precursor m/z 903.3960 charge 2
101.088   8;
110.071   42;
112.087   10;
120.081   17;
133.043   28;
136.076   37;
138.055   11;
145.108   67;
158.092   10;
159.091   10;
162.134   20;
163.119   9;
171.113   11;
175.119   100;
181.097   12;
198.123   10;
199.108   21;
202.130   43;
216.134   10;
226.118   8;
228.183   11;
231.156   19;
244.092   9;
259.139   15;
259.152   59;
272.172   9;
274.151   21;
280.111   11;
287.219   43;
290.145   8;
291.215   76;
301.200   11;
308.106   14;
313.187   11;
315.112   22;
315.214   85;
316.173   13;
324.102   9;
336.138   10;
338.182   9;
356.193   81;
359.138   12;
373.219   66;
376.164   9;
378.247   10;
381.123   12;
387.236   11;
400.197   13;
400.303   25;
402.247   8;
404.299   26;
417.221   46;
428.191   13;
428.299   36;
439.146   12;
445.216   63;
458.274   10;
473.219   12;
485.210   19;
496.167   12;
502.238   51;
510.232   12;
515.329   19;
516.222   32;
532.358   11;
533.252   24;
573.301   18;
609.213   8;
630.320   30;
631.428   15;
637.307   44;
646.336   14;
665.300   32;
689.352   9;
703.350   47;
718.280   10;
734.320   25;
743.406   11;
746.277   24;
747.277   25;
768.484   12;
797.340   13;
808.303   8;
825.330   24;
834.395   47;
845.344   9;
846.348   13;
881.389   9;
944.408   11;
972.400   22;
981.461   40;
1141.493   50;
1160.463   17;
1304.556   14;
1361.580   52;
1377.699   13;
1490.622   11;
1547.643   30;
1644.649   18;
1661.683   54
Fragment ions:
175.119	y1
356.193	y3-NH3
145.108	cleaved tag
373.219	y3
445.216	b3
259.152	b1
1361.580	y11
502.238	b4
1141.493	y9
834.395	y7
703.350	y6
417.221	a3
637.307	a5
981.461	y8
136.076	Y immonium
516.222	y4-NH3
665.300	b5
1547.643	y13
133.043	C(cam) immonium
825.330	b6
533.252	y4
972.400	b7
199.108	PT internal
485.210	b4-NH3
231.156	a1
1160.463	b9
120.081	F immonium
259.139	y2-NH3
1304.556	y10
308.106	C[+57.0215]F internal
646.336	y5
797.340	a6
316.173	b2
428.191	b3-NH3
181.097	PT-H2O internal
359.138	C[+57.0215]PT internal
496.167	C[+57.0215]FMG internal
439.146	C[+57.0215]FM internal
381.123	GYC[+57.0215] internal
1490.622	y12
944.408	a7
171.113	GL internal
280.111	C[+57.0215]F-CO internal
112.087	R-NH3 immonium
158.092	y1-NH3
336.138	FMG internal
324.102	YC[+57.0215] internal
244.092	GEG internal
808.303	b6-NH3
Likeliest peptide: [+144.1021]-NGEGYC[+57.0215]FMGLC[+57.0215]PTR
How sure: 99%
Mods: an iTRAQ 4-plex tag on the N-terminus, carbamidomethylation on C6 and carbamidomethylation on C11 | Formula: C73[13C]3H116N21[15N]O23S3 | Monoisotopic mass: 1804.7817 Da | Explained intensity: 59% | Protein's organism: Mus musculus | Order taken from the database: P12-T13

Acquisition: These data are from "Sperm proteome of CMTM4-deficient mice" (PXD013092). This one is from Mus musculus. Recorded for this sample: material: sperm; itraq mix: Cmtm4 knockout and wild type. Protease for the digest: trypsin. Note that the instrument was Q Exactive.